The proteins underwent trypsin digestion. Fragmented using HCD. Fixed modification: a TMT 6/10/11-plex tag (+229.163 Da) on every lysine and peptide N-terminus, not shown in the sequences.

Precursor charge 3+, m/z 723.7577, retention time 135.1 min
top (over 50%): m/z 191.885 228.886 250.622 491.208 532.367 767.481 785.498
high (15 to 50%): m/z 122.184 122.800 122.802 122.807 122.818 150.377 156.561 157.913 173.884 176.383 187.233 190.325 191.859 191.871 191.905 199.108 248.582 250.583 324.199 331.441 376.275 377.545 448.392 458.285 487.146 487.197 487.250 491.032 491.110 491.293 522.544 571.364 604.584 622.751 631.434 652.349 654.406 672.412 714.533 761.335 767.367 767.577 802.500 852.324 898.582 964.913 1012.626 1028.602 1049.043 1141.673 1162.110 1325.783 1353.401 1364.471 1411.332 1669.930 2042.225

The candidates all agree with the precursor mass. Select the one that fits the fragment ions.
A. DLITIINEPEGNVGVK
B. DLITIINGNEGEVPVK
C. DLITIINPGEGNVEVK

A
The number of matched b and y ions is 12 for A, 7 for B and 7 for C.

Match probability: 99%
Peak labels:
376.28	y1
532.37	y3
631.43	y4
802.50	y6
1028.60	y8
458.29	b2
571.36	b3
672.41	b4
785.50	b5
898.58	b6
1012.63	b7
1141.67	b8
654.41	b4-18
767.48	b5-18